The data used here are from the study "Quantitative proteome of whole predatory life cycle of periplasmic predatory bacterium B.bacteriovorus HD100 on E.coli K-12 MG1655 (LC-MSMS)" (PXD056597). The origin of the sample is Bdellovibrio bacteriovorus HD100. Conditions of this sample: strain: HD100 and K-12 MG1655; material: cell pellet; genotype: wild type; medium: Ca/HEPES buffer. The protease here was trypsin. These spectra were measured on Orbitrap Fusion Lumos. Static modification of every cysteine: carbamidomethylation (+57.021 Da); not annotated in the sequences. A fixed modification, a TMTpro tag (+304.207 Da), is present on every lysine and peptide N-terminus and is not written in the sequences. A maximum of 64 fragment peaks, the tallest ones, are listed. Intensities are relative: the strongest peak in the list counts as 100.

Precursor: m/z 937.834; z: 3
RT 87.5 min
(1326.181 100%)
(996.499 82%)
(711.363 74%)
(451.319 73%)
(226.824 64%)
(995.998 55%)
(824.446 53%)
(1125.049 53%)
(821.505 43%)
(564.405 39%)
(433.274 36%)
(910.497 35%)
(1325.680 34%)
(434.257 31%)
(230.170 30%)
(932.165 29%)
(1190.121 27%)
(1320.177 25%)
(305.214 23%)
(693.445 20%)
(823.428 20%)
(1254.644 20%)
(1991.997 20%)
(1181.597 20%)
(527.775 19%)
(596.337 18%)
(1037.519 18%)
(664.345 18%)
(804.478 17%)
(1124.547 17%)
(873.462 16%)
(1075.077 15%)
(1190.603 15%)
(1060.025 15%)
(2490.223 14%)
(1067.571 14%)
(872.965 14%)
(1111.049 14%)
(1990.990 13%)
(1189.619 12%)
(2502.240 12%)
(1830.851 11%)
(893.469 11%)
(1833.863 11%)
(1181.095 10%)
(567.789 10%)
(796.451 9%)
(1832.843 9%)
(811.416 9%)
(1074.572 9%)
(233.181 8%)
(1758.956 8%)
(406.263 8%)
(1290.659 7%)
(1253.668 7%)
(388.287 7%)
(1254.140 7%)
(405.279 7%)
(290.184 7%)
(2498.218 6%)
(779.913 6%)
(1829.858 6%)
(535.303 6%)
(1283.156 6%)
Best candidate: ETEFSRPLFFSVMDQELK
Confidence: 0.99
Could also be: n/a
Molecular formula: C116[13C]14H201N25[15N]4O37S | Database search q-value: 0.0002 | Protein's organism: Bdellovibrio bacteriovorus | Observed mass: 2810.480 Da | Order taken from the database: S5-R6, P7-F10, M13-D14
What each peak is:
* 305.214 = whole tag
* 406.263 = a1
* 434.257 = b1
* 451.319 = y1
* 527.775 = b6++
* 535.303 = b2
* 564.405 = y2
* 567.789 = b7-NH3++
* 664.345 = b3
* 693.445 = y3
* 779.913 = b10++
* 804.478 = y4-NH3
* 811.416 = b4
* 821.505 = y4
* 823.428 = b11++
* 872.965 = b12++
* 873.462 = b12++ iso1
* 932.165 = precursor-NH3+++
* 995.998 = b14++
* 996.499 = b14++ iso1
* 1037.519 = b6-NH3
* 1060.025 = b15++
* 1067.571 = y6
* 1074.572 = y15++
* 1075.077 = y15++ iso1
* 1124.547 = b16++
* 1181.095 = b17++
* 1181.597 = b17++ iso1
* 1189.619 = y17++
* 1190.121 = y17++ iso1
* 1253.668 = y8
* 1990.990 = b14
* 1991.997 = b14 iso1